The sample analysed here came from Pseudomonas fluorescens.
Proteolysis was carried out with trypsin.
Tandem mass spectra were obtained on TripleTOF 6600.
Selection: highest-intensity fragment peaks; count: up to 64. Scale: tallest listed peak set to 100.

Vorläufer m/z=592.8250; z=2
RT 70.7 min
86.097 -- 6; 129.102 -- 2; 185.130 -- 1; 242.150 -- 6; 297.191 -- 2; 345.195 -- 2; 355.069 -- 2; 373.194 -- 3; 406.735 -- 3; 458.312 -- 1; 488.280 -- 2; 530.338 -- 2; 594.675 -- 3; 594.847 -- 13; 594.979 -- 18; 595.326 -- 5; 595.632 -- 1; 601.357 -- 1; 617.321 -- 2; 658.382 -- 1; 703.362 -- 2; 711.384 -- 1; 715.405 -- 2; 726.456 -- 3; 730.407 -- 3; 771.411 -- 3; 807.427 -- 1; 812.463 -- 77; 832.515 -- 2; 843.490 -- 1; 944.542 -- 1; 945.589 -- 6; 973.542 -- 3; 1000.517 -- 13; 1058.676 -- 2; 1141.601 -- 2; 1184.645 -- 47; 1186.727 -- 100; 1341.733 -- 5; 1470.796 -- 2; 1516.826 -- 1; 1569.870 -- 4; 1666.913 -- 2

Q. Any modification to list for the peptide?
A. No modification to report.

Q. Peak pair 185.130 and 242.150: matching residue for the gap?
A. The gap amounts to 57.020; the matching residue is glycine (G) at residue mass 57.021.

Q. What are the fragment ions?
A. L/I immonium at 86.10, b2 at 185.13, b3 at 242.15, a4 at 345.20, b4 at 373.19, y8²⁺ at 406.74, y4 at 458.31, y6 at 658.38, y7 at 715.41, y8 at 812.46, y10 at 1000.52, p at 1184.65

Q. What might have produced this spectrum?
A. ALGMPGAEALVR
Estimated probability: 99%

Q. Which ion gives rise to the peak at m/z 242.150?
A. The identity of the m/z 242.150 peak is b3: the first 3 residues (ALG), charge 1+.

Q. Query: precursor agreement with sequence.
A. Expected m/z 592.8264; deviation -2.4 ppm.